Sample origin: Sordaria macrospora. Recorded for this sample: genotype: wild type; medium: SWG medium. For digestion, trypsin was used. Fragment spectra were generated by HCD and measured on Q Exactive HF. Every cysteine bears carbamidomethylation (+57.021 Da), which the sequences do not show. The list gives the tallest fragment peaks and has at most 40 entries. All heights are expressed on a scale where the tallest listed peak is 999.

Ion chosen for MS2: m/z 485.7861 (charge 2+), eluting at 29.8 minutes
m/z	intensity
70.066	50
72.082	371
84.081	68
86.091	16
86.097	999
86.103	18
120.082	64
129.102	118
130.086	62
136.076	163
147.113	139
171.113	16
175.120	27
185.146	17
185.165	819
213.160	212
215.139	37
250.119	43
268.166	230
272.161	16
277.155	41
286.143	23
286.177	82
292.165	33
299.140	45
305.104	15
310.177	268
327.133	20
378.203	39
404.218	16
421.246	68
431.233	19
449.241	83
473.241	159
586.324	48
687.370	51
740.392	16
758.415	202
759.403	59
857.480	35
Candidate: LVATLYYK (0.99)
Mods: none; Elemental formula: C48H75N9O12; Calculated monoisotopic mass: 969.5535 Da; Error: +4.2 ppm; Bonds covered: 7 of 7; Precursor neutral mass: 969.558 Da; Residues whose order the peaks leave open: none
Peak labels:
70.066	50	?
72.082	371	imm(V)
84.081	68	imm(K-17)
86.091	16	?
86.097	999	imm(L/I)
86.103	18	?
120.082	64	?
129.102	118	y(1)-18
130.086	62	y(1)-17
136.076	163	imm(Y)
147.113	139	y(1)
171.113	16	internal-VA
175.120	27	?
185.146	17	?
185.165	819	a(2)
213.160	212	b(2)
215.139	37	internal-TL
250.119	43	?
268.166	230	internal-ATL-18
272.161	16	internal-VAT
277.155	41	internal-LY
286.143	23	?
286.177	82	internal-ATL
292.165	33	y(2)-18
299.140	45	internal-YY-28
305.104	15	?
310.177	268	y(2)
327.133	20	internal-YY
378.203	39	internal-TLY
404.218	16	?
421.246	68	?
431.233	19	?
449.241	83	internal-ATLY
473.241	159	y(3)
586.324	48	y(4)
687.370	51	y(5)
740.392	16	y(6)-18
758.415	202	y(6)
759.403	59	?
857.480	35	y(7)